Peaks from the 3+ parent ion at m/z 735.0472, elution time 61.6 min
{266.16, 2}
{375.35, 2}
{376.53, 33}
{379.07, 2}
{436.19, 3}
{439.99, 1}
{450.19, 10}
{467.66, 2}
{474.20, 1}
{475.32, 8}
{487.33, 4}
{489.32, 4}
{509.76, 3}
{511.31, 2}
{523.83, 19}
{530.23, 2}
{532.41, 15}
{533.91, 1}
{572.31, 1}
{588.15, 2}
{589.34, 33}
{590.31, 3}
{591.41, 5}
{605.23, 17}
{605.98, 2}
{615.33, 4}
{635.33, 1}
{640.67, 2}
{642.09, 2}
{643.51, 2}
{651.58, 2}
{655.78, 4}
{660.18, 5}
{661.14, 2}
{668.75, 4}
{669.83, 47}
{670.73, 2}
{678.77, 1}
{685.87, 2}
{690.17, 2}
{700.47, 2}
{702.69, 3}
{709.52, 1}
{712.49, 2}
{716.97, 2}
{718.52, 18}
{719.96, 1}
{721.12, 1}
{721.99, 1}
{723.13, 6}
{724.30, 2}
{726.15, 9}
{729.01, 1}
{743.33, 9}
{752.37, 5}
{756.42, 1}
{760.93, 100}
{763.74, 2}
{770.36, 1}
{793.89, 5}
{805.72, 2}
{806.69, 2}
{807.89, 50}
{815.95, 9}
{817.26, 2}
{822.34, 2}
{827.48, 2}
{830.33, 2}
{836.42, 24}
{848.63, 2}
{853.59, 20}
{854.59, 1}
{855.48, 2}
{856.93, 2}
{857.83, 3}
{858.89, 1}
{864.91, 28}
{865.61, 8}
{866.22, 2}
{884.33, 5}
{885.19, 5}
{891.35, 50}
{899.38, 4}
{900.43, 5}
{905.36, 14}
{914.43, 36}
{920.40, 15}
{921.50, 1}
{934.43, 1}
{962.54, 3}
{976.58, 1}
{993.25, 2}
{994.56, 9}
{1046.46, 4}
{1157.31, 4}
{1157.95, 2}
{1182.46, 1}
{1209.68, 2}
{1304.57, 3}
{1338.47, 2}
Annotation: 376.53 [y1] | 475.32 [y2] | 532.41 [y3] | 589.34 [y4] | 718.52 [y5] | 865.61 [y6] | 994.56 [y7] | 1304.57 [y9] | 726.15 [y10++] | 487.33 [b2] | 615.33 [b3] | 752.37 [b4] | 899.38 [b5] | 450.19 [b5++] | 1046.46 [b6] | 523.83 [b6++] | 605.23 [b7++] | 669.83 [b8++] | 743.33 [b9++] | 807.89 [b10++] | 836.42 [b11++] | 864.91 [b12++] | 914.43 [b13++] | 700.47 [y5-H2O] | 905.36 [b13-H2O++] | 590.31 [y4 isotope]
Putative IDs:
1) [TMT6plex]-QEQHFFYEFEGGVK[TMT6plex] - 99%
Formula: C98[13C]8H149N21[15N]2O28 | Matched intensity: 54% | Backbone bonds with an ion: 12 of 13 | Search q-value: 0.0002 | Organism: Mus musculus

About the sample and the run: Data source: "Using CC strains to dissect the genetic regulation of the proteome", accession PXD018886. Taxon: Mus musculus. Sample conditions: material: liver; strain: Collaborative Cross inbred strains (mixed); mixed: 10 Collaborative Cross mice of both sexes plus pooled reference channel. Proteins were cut into peptides with trypsin. Spectra were acquired by CID fragmentation; the instrument was Orbitrap Fusion Lumos. Fragments were measured at unit resolution, so match them within 0.5 m/z.